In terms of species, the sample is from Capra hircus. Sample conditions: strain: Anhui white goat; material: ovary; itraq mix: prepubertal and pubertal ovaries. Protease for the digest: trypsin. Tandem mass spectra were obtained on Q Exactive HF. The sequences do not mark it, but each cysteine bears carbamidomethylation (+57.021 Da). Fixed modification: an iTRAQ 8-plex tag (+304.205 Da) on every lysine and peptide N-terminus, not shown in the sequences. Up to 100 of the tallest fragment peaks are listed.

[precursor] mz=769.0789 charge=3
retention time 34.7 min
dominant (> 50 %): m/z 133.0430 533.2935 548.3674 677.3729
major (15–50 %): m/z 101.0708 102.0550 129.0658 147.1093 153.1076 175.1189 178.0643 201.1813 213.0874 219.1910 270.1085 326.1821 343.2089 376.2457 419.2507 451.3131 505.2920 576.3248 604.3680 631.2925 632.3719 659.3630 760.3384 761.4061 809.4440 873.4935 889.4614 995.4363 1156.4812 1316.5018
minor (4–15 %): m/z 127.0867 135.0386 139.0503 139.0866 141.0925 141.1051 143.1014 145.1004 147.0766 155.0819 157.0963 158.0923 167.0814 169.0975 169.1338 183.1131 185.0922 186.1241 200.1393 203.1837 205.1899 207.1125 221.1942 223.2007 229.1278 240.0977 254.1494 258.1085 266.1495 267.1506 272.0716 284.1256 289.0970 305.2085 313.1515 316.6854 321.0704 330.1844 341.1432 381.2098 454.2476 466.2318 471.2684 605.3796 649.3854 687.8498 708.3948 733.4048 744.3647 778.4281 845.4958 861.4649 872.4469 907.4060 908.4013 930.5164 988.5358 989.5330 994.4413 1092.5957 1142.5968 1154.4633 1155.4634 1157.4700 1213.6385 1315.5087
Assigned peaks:
451.3131  y1 +K
548.3674  y2 +P
708.3948  y3 +C
809.4440  y4 +T
1092.5957  y7 +PSV
376.2457  b1 +A
505.2920  b2 +E
576.3248  b3 +A
677.3729  b4 +T
873.4935  b6 +PV
930.5164  b7 +G
1142.5968  b9 +PD
1213.6385  b10 +A
659.3630  b4-18
845.4958  a6
254.1494  PVG internal
270.1085  GPD internal
341.1432  GPDA internal
102.0550  immonium E
133.0430  immonium C(cam)
305.2085  whole tag
Match: AEATPVGPDAPSVTCPK (confidence 99%)
Molecular formula: C86[13C]14H165N25[15N]2O32S
Precursor mass error: -4.2 ppm
Source protein: Procollagen C-endopeptidase enhancer (PCOLCE, A0A8C2Y0C4)
Position in protein: 339-355
Organism: Capra hircus
Order taken from the database: P5-V6, P8-D9, P11-V13
Looks chimeric with: NNVEQVCCSFECQPAR, charge 3, m/z 768.01; its peaks: y1 175.1189, y3 343.2089, b2 533.2935, y5 631.2925, y6 760.3384, b4 761.4061, b5 889.4614, y7 907.4060, b6 988.5358, y8 994.4413, y9 1154.4633